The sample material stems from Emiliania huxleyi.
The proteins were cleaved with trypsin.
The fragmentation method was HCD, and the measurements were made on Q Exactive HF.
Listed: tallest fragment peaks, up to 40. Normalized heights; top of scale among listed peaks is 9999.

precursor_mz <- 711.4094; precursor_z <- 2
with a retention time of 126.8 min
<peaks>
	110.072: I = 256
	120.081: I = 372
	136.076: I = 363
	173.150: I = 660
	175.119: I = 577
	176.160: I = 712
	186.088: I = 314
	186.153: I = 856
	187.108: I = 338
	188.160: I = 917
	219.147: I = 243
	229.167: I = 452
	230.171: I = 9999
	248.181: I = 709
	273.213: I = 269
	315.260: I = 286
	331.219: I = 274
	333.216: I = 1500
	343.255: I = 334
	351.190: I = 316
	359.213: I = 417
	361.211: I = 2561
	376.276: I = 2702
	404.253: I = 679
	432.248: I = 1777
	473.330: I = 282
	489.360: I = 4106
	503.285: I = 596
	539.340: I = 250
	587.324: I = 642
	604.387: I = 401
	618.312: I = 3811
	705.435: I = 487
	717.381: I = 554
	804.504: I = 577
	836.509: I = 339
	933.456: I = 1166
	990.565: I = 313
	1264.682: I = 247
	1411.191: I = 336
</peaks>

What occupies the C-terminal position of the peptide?
Lysine, symbol K.

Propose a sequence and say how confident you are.
[+229.1629]-MAADVTDLK[+229.1629]
Confidence in the match: very high, 99%

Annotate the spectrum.
230.171 → intact tag
333.216 → a1+
361.211 → b1+
376.276 → y1+
404.253 → a2+
432.248 → b2+
489.360 → y2+
503.285 → b3+
604.387 → y3+
618.312 → b4+
705.435 → y4+
717.381 → b5+
804.504 → y5+
933.456 → b7+
990.565 → y7+